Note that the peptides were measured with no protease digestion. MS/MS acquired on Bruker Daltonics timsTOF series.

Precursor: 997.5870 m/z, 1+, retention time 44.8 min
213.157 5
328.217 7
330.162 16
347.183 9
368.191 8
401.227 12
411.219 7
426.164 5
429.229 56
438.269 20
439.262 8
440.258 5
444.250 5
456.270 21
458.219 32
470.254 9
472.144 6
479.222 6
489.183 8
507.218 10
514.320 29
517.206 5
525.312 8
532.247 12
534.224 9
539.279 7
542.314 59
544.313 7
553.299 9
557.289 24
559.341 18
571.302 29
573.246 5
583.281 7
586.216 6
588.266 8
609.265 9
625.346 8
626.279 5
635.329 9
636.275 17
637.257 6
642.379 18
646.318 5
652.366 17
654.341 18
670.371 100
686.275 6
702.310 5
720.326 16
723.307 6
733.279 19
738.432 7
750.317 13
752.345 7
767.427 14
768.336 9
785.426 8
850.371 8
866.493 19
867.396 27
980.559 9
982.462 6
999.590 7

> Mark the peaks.
ion	m/z
b2	213.157
y3	328.217
TDI internal	330.162
b4-H2O	411.219
b4	429.229
y4-H2O	438.269
y4-NH3	439.262
y4	456.270
TDIQ internal	458.219
a5	514.320
b5	542.314
a6	642.379
b6-H2O	652.366
b6	670.371
b7	767.427
y7	785.426
b8	866.493
precursor-NH3	980.559

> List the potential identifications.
{"LVTDIQPVL": 0.99}

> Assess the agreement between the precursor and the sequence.
Theoretical m/z 997.5928; mass error -5.8 ppm.

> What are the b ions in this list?
b2, b4, b5, b6, b7 and b8.